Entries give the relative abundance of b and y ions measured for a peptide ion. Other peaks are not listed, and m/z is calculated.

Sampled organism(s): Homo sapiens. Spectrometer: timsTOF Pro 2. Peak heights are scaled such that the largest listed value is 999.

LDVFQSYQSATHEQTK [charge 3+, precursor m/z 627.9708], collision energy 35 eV
328.187 813 b(3)
451.222 999 y(8)^2
505.262 728 y(4)
596.783 914 y(10)^2
640.299 474 y(11)^2
642.321 500 y(5)
704.329 584 y(12)^2
743.368 550 y(6)
777.863 279 y(13)^2
868.400 517 b(15)^2
901.437 745 y(8)
1192.559 483 y(10)
1279.591 245 y(11)
1407.650 76 y(12)

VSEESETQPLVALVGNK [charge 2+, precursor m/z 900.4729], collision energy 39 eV
318.177 285 y(3)
417.246 440 y(4)
445.193 571 b(4)
530.330 535 y(5)
532.225 725 b(5)
601.367 547 y(6)
661.268 999 b(6)
700.435 214 y(7)
762.315 619 b(7)
890.374 571 b(8)
910.572 928 y(9)
987.427 131 b(9)
1038.631 452 y(10)
1139.678 535 y(11)
1199.579 714 b(11)
1268.721 500 y(12)
1355.753 119 y(13)
1383.700 535 b(13)

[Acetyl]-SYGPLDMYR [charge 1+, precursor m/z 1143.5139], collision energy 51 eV
338.182 999 y(2)
350.135 987 b(3)
469.223 738 y(3)
584.250 642 y(4)
794.387 856 y(6)

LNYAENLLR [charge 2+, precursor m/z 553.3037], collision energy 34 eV
391.198 585 b(3)
515.330 999 y(4)
644.373 719 y(5)
715.410 975 y(6)
878.473 512 y(7)
992.516 597 y(8)

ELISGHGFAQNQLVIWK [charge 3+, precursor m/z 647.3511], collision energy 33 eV
273.176 346 y(4)^2
333.192 538 y(2)
421.214 999 b(8)^2
446.276 461 y(3)
545.345 538 y(4)
550.317 759 y(9)^2
637.330 480 b(6)
641.812 749 b(12)^2
658.429 643 y(5)
694.352 451 b(7)
786.487 480 y(6)
792.918 192 y(14)^2
849.460 960 y(15)^2
897.470 365 b(16)^2
900.530 259 y(7)
906.002 307 y(16)^2
912.457 547 b(9)
1028.589 759 y(8)
1040.516 749 b(10)
1099.626 797 y(9)
1303.716 634 y(11)

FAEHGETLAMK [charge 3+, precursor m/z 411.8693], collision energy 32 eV
278.153 706 y(2)
349.190 546 y(3)
462.274 519 y(4)
485.214 893 b(4)
563.322 759 y(5)
671.278 613 b(6)
692.365 799 y(6)
749.386 999 y(7)
772.326 506 b(7)
886.445 839 y(8)

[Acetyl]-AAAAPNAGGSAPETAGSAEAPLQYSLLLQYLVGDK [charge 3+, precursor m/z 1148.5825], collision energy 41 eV
256.129 999 b(3)
319.161 703 y(3)
327.166 525 b(4)
418.230 449 y(4)
531.314 500 y(5)
538.262 449 b(6)
609.299 525 b(7)
666.321 525 b(8)
694.377 288 y(6)
706.395 813 y(12)^2
723.342 618 b(9)
810.374 390 b(10)
822.436 347 y(7)
875.493 898 y(15)^2
881.411 491 b(11)
935.520 330 y(8)
975.533 584 y(17)^2
1048.604 279 y(9)
1054.567 347 y(19)^2
1118.597 669 y(21)^2
1161.688 85 y(10)
1248.720 313 y(11)
1282.168 550 y(24)^2
1317.687 694 y(25)^2
1389.714 305 y(27)^2
1411.783 93 y(12)
1418.224 364 y(28)^2
1453.743 576 y(29)^2
1559.291 372 y(31)^2
1594.809 466 y(32)^2

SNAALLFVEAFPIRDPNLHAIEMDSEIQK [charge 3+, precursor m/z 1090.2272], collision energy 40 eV
457.241 473 b(5)
650.814 806 y(11)^2
717.393 419 b(7)
719.357 655 y(6)
979.440 698 y(8)
1053.536 730 y(18)^2
1092.524 945 y(9)
1127.070 644 y(19)^2
1163.561 774 y(10)
1227.110 526 y(21)^2
1276.644 644 y(22)^2
1350.178 269 y(23)^2
1406.721 870 y(24)^2
1534.300 999 y(27)^2
1644.874 97 b(15)

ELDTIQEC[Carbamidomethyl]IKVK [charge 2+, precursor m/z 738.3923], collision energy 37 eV
243.134 999 b(2)
459.209 645 b(4)
572.293 382 b(5)
904.492 342 y(7)
1017.576 376 y(8)
1102.509 410 b(9)
1329.672 314 b(11)

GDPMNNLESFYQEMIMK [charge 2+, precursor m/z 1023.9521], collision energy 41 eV
522.278 468 y(4)
629.235 839 b(6)
742.319 553 b(7)
871.361 999 b(8)
958.393 351 b(9)
1305.585 563 y(10)
1418.669 308 y(11)

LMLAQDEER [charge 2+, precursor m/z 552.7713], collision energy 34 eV
245.132 174 b(2)
433.204 762 y(3)
548.231 406 y(4)
676.290 611 y(5)
747.327 999 y(6)
801.381 272 b(7)
860.411 526 y(7)
991.451 103 y(8)

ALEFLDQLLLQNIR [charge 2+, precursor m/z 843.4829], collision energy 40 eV
288.203 72 y(2)
314.171 628 b(3)
402.246 778 y(3)
461.239 215 b(4)
530.305 987 y(4)
574.324 353 b(5)
643.389 999 y(5)
689.350 305 b(6)
756.473 598 y(6)
817.409 347 b(7)
869.557 724 y(7)
930.493 174 b(8)
997.615 197 y(8)
1043.577 239 b(9)
1112.642 801 y(9)
1156.661 191 b(10)
1225.726 120 y(10)
1372.795 54 y(11)
1501.837 257 y(12)